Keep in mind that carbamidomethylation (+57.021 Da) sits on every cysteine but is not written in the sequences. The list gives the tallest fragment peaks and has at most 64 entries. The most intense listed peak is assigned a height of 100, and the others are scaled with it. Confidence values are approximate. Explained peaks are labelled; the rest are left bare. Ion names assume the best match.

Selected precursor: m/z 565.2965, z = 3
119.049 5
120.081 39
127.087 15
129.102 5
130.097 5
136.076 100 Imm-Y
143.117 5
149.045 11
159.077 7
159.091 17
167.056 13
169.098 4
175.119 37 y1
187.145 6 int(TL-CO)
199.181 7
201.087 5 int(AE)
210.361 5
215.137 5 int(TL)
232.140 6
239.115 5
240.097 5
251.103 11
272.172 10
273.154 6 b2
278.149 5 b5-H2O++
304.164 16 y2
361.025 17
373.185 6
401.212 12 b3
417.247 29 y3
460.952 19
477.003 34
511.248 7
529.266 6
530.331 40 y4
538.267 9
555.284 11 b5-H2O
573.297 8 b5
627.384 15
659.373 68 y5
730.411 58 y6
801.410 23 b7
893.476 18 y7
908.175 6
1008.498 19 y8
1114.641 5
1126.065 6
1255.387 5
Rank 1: TK(carb)QATLDYAELLER [70%]; (carb)-TKQATLDYAELLER [15%]
Too few site-determining ions to place the modification firmly.
Neutral mass: 1692.868 Da

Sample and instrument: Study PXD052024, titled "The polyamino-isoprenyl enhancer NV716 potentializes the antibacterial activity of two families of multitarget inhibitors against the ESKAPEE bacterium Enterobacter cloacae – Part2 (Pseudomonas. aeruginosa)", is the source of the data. In terms of species, the sample is from Pseudomonas aeruginosa BWHPSA046. Experimental condition: strain: PAO1; material: total cell lysate; extract: streptavidin enrichment of desthiobiotin-clicked proteins. Proteolytic enzyme: trypsin. MS/MS acquired on Q Exactive Plus. Where isotope peaks gave a fragment's charge, it was converted to its singly charged m/z.